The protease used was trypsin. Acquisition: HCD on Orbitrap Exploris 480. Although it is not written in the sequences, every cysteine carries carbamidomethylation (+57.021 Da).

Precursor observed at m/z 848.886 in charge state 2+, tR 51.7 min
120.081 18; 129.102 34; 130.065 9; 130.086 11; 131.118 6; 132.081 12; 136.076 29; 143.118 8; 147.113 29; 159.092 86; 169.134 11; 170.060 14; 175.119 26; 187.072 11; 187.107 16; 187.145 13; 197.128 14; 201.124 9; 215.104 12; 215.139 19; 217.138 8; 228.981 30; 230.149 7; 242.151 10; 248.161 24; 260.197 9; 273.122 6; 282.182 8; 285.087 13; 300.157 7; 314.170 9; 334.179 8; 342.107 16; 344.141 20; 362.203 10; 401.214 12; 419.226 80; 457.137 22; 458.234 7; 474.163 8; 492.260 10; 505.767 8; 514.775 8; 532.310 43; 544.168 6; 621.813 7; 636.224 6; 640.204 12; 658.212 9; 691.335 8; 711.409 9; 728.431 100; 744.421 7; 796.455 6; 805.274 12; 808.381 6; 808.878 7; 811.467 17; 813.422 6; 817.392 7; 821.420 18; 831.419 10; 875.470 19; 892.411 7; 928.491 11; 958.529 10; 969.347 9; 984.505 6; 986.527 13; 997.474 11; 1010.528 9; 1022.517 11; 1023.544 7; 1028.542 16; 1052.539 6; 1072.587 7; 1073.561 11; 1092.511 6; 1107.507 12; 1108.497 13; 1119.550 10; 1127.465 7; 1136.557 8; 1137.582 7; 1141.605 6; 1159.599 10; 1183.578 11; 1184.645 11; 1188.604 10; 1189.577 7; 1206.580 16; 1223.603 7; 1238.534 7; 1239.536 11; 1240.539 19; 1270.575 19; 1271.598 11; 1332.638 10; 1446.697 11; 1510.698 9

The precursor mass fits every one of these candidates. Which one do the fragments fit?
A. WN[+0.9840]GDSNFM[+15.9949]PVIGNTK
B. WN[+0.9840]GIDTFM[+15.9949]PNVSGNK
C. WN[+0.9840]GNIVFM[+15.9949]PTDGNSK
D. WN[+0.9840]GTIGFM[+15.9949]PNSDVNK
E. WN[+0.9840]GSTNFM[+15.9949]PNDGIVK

WN[+0.9840]GDSNFM[+15.9949]PVIGNTK, option A. How many b and y ions match? 11 for A, 2 for B, 2 for C, 2 for D and 2 for E.

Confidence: confident, 99%
Fragment assignments:
147.11 y1
248.16 y2
362.20 y3
419.23 y4
532.31 y5
728.43 y7
875.47 y8
1223.60 y11
1510.70 y14
474.16 b4
969.35 b8
129.10 y1-H2O
130.09 y1-NH3
230.15 y2-H2O
401.21 y4-H2O
711.41 y7-NH3
811.47 y8-CH4SO
1072.59 y10-CH4SO
1119.55 y10-NH3
1206.58 y11-NH3
1446.70 y14-CH4SO
285.09 b2-NH3
342.11 b3-NH3
457.14 b4-NH3
544.17 b5-NH3
658.21 b6-NH3
805.27 b7-NH3
169.13 internal PV-CO
197.13 internal PV
273.12 internal GNT
120.08 imm. F
159.09 imm. W